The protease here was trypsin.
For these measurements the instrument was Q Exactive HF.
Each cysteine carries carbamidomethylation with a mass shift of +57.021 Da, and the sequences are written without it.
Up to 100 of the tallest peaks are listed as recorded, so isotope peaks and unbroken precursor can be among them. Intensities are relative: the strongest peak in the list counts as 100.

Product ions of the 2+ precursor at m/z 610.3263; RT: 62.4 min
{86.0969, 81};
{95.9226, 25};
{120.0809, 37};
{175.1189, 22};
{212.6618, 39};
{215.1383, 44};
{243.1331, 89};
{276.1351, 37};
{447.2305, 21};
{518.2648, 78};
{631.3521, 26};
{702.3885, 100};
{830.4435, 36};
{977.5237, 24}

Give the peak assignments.
175.1189 y1, 447.2305 y4, 631.3521 y6, 830.4435 y8, 977.5237 y9, 243.1331 b2, 518.2648 b4, 702.3885 b6, 215.1383 a2, 276.1351 internal FQ, 86.0969 imm. L/I, 120.0809 imm. F

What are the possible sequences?
IEFQAIASANR (confidence 99%)